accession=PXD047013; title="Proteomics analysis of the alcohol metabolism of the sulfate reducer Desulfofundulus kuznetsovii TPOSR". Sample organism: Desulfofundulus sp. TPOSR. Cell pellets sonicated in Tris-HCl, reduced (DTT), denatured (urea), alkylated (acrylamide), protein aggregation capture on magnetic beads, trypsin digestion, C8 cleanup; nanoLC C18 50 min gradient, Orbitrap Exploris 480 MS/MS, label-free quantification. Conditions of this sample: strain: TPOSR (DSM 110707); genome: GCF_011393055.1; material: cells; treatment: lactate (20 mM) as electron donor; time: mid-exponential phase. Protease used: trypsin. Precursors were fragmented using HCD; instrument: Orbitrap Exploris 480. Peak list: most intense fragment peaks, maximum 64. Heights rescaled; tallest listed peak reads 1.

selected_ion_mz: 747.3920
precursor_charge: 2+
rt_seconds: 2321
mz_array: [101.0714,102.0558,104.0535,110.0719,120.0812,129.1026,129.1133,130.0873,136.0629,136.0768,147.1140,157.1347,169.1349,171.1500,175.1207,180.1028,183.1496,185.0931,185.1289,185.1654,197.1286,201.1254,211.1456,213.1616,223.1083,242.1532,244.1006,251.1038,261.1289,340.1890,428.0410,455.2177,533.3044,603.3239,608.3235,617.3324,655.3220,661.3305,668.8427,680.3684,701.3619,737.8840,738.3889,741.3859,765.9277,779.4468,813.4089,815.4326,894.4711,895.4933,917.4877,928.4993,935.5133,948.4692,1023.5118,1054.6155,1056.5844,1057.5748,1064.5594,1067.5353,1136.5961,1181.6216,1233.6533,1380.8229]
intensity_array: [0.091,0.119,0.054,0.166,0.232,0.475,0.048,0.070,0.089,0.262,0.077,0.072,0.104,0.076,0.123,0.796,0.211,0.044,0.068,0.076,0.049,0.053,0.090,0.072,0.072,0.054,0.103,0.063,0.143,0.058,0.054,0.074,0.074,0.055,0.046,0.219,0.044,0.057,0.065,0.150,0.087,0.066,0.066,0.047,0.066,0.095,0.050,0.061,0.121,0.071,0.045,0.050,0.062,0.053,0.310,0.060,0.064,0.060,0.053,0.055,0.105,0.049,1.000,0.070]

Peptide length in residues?
13 residues.

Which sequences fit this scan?
LM[Oxidation]PIEDVFSITGR (0.99)

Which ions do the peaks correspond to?
102.0558	immonium E
104.0535	immonium M
120.0812	immonium F
129.1133	immonium R
175.1207	y1
197.1286	b2-CH4SO
261.1289	b2
340.1890	PIE internal
455.2177	PIED internal
533.3044	y5
608.3235	y11-H2O(2+)
617.3324	y11(2+)
680.3684	y6
738.3889	prec-H2O(2+)
779.4468	y7
894.4711	y8
1023.5118	y9
1136.5961	y10
1233.6533	y11

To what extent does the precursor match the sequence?
Taking 747.3871 as the calculated m/z, the error equals +6.6 ppm.

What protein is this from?
Elongation factor Tu (tuf, A0A1M6M036, Desulfofundulus thermosubterraneus), residues 217 to 229.

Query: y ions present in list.
y1, y5, y6, y7, y8, y9, y10 and y11.